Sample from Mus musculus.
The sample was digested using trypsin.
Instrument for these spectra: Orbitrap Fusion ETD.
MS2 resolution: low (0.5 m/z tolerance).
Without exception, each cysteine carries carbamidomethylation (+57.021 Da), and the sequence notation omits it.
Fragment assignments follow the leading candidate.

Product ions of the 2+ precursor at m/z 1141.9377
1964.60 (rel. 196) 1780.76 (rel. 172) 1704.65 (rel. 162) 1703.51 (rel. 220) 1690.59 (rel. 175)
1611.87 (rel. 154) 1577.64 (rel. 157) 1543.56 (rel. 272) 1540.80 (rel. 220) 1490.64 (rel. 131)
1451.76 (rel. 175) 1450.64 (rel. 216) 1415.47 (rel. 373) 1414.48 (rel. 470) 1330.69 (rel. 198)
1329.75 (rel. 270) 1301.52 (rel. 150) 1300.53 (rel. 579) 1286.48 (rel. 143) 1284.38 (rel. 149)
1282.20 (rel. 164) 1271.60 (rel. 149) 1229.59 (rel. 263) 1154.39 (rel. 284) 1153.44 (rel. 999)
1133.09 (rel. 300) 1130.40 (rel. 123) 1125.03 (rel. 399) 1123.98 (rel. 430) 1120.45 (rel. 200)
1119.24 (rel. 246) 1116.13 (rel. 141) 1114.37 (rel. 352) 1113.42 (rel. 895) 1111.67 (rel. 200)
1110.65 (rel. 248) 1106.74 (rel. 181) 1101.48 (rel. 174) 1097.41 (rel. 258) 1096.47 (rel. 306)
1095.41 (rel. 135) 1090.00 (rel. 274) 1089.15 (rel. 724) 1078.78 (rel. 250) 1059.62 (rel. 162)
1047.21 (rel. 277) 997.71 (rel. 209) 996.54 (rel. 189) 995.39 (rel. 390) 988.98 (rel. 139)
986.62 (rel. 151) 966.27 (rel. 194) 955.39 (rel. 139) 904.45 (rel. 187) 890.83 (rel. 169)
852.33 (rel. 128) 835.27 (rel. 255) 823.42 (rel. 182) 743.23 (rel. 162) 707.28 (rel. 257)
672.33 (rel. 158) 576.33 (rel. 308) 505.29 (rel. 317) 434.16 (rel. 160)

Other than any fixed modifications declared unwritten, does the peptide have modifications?
No modification to report.

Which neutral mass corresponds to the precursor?
With 1.00728 as the proton mass, (m/z − 1.00728) × 2 = 2281.861 Da.

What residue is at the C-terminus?
R, arginine.

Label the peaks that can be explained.
y4 = 434.16, y5 = 505.29, y6 = 576.33, y7 = 707.28, y8 = 835.27, y9 = 995.39, y10 = 1096.47, y11 = 1153.44, y12 = 1300.53, y13 = 1414.48, y14 = 1543.56, y15 = 1703.51, b9 = 1130.40, b17 = 1964.60, y18-18^2 = 988.98, b8-17 = 966.27, b9-17 = 1113.42, b14-17 = 1690.59, a8 = 955.39, b7-17 or y15^2 = 852.33, precursor-18^2 = 1133.09, y9 iso1 = 996.54, y10 iso1 = 1097.41, b9-17 iso1 = 1114.37, y11 iso1 = 1154.39, y12 iso1 = 1301.52, y13 iso1 = 1415.47, y15 iso1 = 1704.65

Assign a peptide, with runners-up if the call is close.
QCSGFCENFGTCQMAADGSR
Probability correct: 0.99

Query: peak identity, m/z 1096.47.
The peak at m/z 1096.47 comes from y10, that is, the last 10 residues (TCQMAADGSR), charge 1+.

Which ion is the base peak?
The peak at m/z 1153.44 is y11: the last 11 residues (GTCQMAADGSR), charge 1+.

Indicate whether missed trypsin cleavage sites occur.
No.